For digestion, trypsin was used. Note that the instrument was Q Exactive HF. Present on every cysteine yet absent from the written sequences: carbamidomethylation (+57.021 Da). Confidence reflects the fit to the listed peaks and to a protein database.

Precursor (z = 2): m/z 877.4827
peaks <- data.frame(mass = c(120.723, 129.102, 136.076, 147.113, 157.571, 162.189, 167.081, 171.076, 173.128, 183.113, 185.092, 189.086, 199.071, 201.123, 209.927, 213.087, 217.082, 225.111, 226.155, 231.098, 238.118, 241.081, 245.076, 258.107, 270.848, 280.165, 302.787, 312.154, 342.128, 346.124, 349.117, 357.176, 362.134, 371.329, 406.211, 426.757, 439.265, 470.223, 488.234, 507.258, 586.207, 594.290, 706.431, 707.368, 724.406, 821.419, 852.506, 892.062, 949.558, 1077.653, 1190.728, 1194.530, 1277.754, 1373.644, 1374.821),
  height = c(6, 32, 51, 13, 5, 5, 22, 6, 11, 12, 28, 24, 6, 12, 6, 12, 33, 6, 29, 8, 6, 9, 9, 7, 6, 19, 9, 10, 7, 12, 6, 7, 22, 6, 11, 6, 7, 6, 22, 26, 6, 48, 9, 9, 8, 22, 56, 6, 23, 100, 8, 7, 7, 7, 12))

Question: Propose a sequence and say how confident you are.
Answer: DTYPSLPKPLNRPQK
Assignment confidence: secure, 99%

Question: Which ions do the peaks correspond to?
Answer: 147.113 y1; 852.506 y7; 426.757 y7^2+; 1077.653 y9; 1190.728 y10; 1374.821 y12; 217.082 b2; 129.102 y1-18; 199.071 b2-18; 362.134 b3-18; 189.086 a2; 706.431 PKPLNR internal; 136.076 Y immonium